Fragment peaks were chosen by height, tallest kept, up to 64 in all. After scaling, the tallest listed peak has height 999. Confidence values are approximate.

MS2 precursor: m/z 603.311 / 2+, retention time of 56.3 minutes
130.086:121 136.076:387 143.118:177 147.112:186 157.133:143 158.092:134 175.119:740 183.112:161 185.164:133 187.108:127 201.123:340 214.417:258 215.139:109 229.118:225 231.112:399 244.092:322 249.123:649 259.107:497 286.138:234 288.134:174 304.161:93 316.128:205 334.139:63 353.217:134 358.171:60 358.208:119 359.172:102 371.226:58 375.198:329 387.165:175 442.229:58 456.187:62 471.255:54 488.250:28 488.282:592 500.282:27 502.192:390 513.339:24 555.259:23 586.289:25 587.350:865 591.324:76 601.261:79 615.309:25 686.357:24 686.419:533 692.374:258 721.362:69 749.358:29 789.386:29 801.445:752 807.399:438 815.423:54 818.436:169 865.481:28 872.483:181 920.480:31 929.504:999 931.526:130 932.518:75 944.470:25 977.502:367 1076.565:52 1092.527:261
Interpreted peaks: 175.12 [y(1) +R], 304.16 [y(2) +E], 375.20 [y(3) +A], 488.28 [y(4) +I], 587.35 [y(5) +V], 686.42 [y(6) +V], 801.45 [y(7) +D], 872.48 [y(8) +A], 929.50 [y(9) +G], 1076.57 [y(10) +F], 334.14 [b(3) +EFG], 158.09 [y(1)-NH3], 358.17 [y(3)-NH3], 471.26 [y(4)-NH3], 259.11 [b(2)-H2O], 316.13 [b(3)-H2O], 387.17 [b(4)-H2O], 502.19 [b(5)-H2O], 601.26 [b(6)-H2O], 249.12 [a(2)], 244.09 [internal GAD], 286.14 [internal ADV]
Likeliest peptide: EFGADVVIAER (prob. 99%)
Mods: none; Elemental formula: C53H84N14O18; Calculated monoisotopic mass: 1204.6088 Da; Explained intensity: 58%; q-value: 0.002; Precursor neutral mass: 1204.607 Da; Residues whose order the peaks leave open: none

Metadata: Conditions of this sample: organism: Homo sapiens (ancient); material: dental calculus; extract: demineralized, SP3 protein extraction. Protease used: trypsin. MS/MS acquired on Q Exactive.